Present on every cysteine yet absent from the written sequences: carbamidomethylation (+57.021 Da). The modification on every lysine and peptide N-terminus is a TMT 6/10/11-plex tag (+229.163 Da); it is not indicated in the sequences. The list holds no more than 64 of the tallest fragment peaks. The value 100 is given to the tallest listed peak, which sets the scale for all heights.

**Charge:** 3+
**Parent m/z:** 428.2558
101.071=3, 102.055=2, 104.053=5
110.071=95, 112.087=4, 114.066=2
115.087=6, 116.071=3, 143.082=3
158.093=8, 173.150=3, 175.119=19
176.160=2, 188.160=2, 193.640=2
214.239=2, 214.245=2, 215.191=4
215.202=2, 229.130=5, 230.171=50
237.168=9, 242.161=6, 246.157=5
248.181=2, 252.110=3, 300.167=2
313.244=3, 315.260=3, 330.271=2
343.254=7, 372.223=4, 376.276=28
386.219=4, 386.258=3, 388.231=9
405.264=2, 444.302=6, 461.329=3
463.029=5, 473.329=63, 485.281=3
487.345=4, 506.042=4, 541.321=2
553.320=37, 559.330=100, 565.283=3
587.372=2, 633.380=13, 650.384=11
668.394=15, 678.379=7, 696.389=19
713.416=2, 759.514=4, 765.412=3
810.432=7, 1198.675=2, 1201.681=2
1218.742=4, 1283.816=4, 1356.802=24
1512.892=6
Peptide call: LTDHNPK, probability 98%
Mods: only the fixed ones; Precursor mass error: +0.7 ppm; Observed mass: 1281.746 Da; Stretches of unproven order: none
Fragment ions: [(376.28, "y1"), (473.33, "y2"), (237.17, "y2++"), (587.37, "y3"), (343.25, "b1"), (444.30, "b2"), (559.33, "b3"), (696.39, "b4"), (810.43, "b5"), (541.32, "b3-H2O"), (678.38, "b4-H2O"), (315.26, "a1"), (668.39, "a4"), (252.11, "int HN"), (110.07, "imm. H"), (230.17, "tag ion")]

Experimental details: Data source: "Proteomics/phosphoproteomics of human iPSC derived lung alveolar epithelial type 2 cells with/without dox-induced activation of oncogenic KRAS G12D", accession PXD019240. The sample analysed here came from Homo sapiens. Conditions of this sample: strain: iPSC line with NKX2-1 GFP and SFTPC tdTomato reporters; material: iPSC-derived alveolar epithelial type 2 cells; genotype: doxycycline-inducible KRAS G12D in AAVS1; extract: whole proteome; tmt mix: doxycycline vs vehicle. Enzymatic digestion was performed using trypsin. MS instrument: Q Exactive HF-X. Charge deconvolution was applied to those fragments whose charge was readable.